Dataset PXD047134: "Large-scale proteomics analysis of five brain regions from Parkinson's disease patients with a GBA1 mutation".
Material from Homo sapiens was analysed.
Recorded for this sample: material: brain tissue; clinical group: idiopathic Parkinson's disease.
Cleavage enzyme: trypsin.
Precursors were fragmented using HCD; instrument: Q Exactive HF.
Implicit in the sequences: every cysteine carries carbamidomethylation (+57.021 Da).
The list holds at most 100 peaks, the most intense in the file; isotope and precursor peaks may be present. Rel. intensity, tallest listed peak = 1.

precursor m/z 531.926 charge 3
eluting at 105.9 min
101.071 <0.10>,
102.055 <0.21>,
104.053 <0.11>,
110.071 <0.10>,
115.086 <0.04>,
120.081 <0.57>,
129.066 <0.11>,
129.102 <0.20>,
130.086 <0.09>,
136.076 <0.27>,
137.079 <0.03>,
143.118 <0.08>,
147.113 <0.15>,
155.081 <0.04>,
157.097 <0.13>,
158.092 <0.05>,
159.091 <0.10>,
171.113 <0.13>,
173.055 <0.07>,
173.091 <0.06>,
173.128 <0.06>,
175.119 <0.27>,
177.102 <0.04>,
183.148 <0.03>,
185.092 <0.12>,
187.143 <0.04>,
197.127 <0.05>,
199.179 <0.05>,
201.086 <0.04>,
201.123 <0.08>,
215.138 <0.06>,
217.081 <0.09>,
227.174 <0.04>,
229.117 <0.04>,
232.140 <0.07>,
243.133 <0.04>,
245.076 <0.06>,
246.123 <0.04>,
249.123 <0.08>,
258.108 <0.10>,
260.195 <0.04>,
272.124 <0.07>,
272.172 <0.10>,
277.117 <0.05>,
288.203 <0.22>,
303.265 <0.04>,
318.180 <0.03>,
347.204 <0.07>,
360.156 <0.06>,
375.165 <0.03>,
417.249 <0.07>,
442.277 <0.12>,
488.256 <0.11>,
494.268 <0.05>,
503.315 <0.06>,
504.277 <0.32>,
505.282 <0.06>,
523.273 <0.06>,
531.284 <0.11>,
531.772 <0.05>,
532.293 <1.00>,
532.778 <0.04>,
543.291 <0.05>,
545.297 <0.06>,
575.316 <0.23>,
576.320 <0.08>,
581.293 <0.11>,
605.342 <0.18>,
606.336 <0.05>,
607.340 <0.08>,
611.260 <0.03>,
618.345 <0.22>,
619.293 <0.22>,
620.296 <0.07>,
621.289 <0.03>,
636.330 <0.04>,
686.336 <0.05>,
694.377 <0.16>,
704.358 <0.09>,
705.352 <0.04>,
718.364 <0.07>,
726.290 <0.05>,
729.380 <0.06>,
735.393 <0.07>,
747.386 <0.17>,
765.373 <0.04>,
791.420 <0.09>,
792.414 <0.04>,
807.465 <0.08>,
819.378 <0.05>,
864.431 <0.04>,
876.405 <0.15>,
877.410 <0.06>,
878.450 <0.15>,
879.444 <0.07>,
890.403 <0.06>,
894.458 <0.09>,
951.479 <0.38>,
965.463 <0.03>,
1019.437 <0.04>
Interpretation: KMDLMVGDEASELR
P(correct): 99%
Modified residues: none
Molecular formula: C65H112N18O24S2
Calculated mass: 1592.7538 Da
Source protein: Isoform 2 of Actin-related protein 2 (ACTR2, P61160-2)
Protein's organism: Homo sapiens
Observed mass: 1592.756 Da
Order not fixed by the main ion series: K1-D3
Explained peaks:
immonium E 102.06
immonium M 104.05
y1-NH3 158.09
y1 175.12
int. VGD 272.12
y2 288.20
int. MDL 360.16
b3 375.17
y3 417.25
b4 488.26
y4 504.28
y4+i 505.28
y5 575.32
y5+i 576.32
b5 619.29
b5+i 620.30
y6-H2O 686.34
y6 704.36
b6 718.36
y7 819.38
y8 876.41
y8+i 877.41
b8 890.40
b9 1019.44
Likely also present: LGFEDGSVLK, 2+, precursor 532.79. Ions: y1 147.11, b2 171.11, y2 260.20, b3 318.18, y5 503.32, y6 618.35, y7 747.39, y8 894.46, y9 951.48